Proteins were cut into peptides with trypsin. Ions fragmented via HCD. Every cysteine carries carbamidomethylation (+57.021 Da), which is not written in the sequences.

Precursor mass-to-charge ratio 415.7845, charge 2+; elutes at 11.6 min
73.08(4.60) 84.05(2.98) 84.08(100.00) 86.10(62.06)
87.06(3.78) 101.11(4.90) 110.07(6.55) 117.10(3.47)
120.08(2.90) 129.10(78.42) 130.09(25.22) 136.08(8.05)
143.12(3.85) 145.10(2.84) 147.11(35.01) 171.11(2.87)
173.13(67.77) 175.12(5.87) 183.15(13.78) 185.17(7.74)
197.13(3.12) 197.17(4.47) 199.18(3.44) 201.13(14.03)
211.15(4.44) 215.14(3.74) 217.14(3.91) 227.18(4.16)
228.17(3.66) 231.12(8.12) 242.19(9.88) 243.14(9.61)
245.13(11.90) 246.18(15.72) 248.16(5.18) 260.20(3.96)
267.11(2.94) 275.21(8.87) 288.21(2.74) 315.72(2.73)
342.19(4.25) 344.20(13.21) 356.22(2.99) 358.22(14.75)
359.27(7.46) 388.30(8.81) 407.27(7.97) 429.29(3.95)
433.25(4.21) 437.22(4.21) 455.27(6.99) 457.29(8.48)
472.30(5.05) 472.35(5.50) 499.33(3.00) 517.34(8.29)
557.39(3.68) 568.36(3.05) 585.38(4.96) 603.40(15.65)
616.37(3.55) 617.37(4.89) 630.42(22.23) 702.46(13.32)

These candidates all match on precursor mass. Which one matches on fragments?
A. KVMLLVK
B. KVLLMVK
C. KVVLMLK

A = KVMLLVK. Matched fragment ions of the b and y series: 9 for A, 6 for B and 5 for C.

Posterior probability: 99%
Peak labels: Imm-K-17 (84.08), Imm-L/I (86.10), a1 (101.11), y1-18 (129.10), y1-17 (130.09), y1 (147.11), b2-17 (211.15), b2 (228.17), y2 (246.18), b3-17 (342.19), int(VML) (344.20), int(MLL) (358.22), y3 (359.27), precursor-17(2+) (407.27), b4-17 (455.27), int(VMLL) (457.29), b4 (472.30), y4 (472.35), a5 (557.39), b5-17 (568.36), b5 (585.38), y5 (603.40), y6 (702.46)